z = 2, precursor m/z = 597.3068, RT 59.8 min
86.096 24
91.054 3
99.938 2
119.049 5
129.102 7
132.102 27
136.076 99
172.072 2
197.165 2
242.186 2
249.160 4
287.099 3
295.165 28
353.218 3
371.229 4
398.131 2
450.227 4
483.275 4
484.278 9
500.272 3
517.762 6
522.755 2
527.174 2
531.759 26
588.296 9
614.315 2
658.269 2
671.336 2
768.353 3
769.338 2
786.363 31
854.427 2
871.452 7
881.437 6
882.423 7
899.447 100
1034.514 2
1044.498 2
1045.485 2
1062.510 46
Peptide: KLEENGDLYL
Est. probability: 0.99
Mods: none; Elemental formula: C53H84N12O19; Monoisotopic mass: 1192.5976 Da; Precursor mass error: +1.2 ppm; Intensity explained: 90%; Organism: Homo sapiens; Order not fixed by the main ion series: K1-L2
Peaks accounted for: 899.447 b8, 136.076 imm Y, 1062.510 b9, 786.363 b7, 295.165 y2, 132.102 y1, 531.759 b9²⁺, 86.096 imm L/I, 588.296 prec-H2O²⁺, 871.452 a8, 882.423 b8-NH3, 881.437 b8-H2O, 450.227 b8²⁺, 371.229 b3, 768.353 b7-H2O, 500.272 b4, 353.218 b3-H2O, 287.099 internal NGD, 522.755 b9-H2O²⁺, 1034.514 a9, 769.338 b7-NH3, 671.336 b6, 1044.498 b9-H2O, 1045.485 b9-NH3, 242.186 b2, 172.072 internal NG, 614.315 b5

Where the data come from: The sample comes from Homo sapiens. Experimental condition: run type: fraction series; strain: SK-N-MC expressing HLA-A*02:01; material: cells; health: Ewing sarcoma; treatment: interferon gamma; dose: 100 IU/mL; time: 24 h; extract: HLA class I peptides (bb7.2 immunoprecipitation); fraction: 1. Digestion: none; peptides measured without protease treatment. The spectra come from Orbitrap Fusion, and fragmentation was by HCD.